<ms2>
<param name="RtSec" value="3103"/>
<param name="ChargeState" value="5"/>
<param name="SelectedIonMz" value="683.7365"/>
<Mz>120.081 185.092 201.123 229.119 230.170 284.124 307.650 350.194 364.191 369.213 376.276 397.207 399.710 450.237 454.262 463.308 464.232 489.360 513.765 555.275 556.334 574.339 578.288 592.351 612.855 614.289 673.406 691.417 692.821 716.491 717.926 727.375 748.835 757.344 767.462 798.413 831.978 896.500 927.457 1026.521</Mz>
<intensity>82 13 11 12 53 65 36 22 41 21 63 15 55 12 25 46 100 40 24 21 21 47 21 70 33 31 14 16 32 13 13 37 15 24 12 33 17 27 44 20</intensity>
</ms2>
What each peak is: 376.276 y1 +K[TMT6plex]; 463.308 y2 +S; 592.351 y3 +E; 691.417 y4 +V; 454.262 b2 +[TMT6plex]-SH; 614.289 b3 +C[Carbamidomethyl]; 307.650 b3^2+; 727.375 b4 +I; 364.191 b4^2+; 798.413 b5 +A; 399.710 b5^2+; 927.457 b6 +E; 464.232 b6^2+; 1026.521 b7 +V; 513.765 b7^2+; 578.288 b8^2+ +E; 692.821 b10^2+ +ND; 757.344 b11^2+ +E; 574.339 y3-18; 673.406 y4-18; 748.835 b11-17^2+; 185.092 internal PS; 201.123 internal SL; 229.119 internal EV; 284.124 internal PAD; 369.213 internal PSLA; 397.207 internal PADL; 120.081 immonium F; 230.170 intact tag
Match: [TMT6plex]-SHC[Carbamidomethyl]IAEVENDEMPADLPSLAAD[Dehydrated]FVESK[TMT6plex]
Match probability: 25%
Alternative assignments: [TMT6plex]-SHC[Carbamidomethyl]IAEVENDEMPAD[Dehydrated]LPSLAADFVESK[TMT6plex] 25%; [TMT6plex]-SHC[Carbamidomethyl]IAEVENDEMPADLPS[Dehydrated]LAADFVESK[TMT6plex] 25%; [TMT6plex]-SHC[Carbamidomethyl]IAEVENDEMPADLPSLAADFVE[Dehydrated]SK[TMT6plex] 15%
Localization is not certain.
Protein match: Albumin (ALB, P02768)
Organism: Homo sapiens
Measured neutral mass: 3413.646 Da

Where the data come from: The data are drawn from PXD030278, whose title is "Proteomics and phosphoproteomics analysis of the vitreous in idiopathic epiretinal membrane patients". The sample comes from Homo sapiens. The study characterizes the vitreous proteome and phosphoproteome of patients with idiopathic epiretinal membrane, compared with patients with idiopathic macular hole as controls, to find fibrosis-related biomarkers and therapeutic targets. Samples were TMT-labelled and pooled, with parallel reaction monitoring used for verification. Recorded for this sample: material: vitreous humor. The digestion used trypsin. Tandem mass spectra were obtained on Orbitrap Exploris 480 by means of HCD fragmentation.